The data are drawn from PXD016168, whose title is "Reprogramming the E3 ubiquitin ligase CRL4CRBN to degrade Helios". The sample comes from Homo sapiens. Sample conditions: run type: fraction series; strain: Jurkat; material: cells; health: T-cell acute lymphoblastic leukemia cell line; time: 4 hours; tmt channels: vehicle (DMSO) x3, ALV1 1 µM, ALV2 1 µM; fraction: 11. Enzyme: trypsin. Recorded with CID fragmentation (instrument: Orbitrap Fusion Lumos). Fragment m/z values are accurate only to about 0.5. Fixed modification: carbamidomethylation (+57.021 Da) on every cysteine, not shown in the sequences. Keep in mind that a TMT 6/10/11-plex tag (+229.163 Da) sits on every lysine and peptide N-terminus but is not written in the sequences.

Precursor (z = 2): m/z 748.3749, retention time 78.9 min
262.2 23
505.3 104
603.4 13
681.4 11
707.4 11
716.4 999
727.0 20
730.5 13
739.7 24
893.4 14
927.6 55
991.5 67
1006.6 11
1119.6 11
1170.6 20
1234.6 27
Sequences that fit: {"M[Oxidation]LLSWDGGESR": "99%"}
Modified residues: oxidation on M1
Elemental formula: C61[13C]4H103N16[15N]O21S
Intensity explained: 20%
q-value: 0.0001
Protein's organism: Homo sapiens
Neutral mass: 1494.735 Da
Order not shown by the fragments: S4-D6, G7-E9, S10-R11
Fragment assignments: 262.2 y2, 505.3 y5, 603.4 b3, 739.7 prec-H2O++, 893.4 y8, 991.5 b6, 1119.6 y10, 1234.6 b9